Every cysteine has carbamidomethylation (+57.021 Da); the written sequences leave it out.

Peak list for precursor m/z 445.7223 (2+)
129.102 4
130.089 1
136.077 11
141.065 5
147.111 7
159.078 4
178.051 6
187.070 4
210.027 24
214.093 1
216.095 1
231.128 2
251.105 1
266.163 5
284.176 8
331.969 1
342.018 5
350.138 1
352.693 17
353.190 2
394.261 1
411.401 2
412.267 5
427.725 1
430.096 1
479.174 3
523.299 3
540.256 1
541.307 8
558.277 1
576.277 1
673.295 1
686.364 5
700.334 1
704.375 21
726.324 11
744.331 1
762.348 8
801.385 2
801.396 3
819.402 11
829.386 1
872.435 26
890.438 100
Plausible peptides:
- ADYEKHK [99%]
Mods: none
Calculated monoisotopic mass: 889.4294 Da
Precursor mass error: +0.7 ppm
Cleavages seen: 6 of 6
Order not fixed by the main ion series: none
Interpreted peaks:
129.102 4 y1-H2O
130.089 1 ?
136.077 11 immonium Y
141.065 5 ?
147.111 7 y1
159.078 4 a2
178.051 6 ?
187.070 4 b2
210.027 24 ?
214.093 1 ?
216.095 1 ?
231.128 2 ?
251.105 1 ?
266.163 5 y2-H2O
284.176 8 y2
331.969 1 ?
342.018 5 ?
350.138 1 b3
352.693 17 y5²⁺
353.190 2 ?
394.261 1 ?
411.401 2 ?
412.267 5 y3
427.725 1 ?
430.096 1 ?
479.174 3 b4
523.299 3 y4-H2O
540.256 1 ?
541.307 8 y4
558.277 1 ?
576.277 1 ?
673.295 1 ?
686.364 5 y5-H2O
700.334 1 ?
704.375 21 y5
726.324 11 b6-H2O
744.331 1 b6
762.348 8 ?
801.385 2 y6-H2O
801.396 3 ?
819.402 11 y6
829.386 1 ?
872.435 26 ?
890.438 100 precursor

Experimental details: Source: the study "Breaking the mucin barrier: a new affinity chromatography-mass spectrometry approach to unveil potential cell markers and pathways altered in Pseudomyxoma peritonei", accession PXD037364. The study covers Homo sapiens and Trypanosoma cruzi cruzi. Peptides were produced with trypsin as the protease. Instrument: TripleTOF 6600.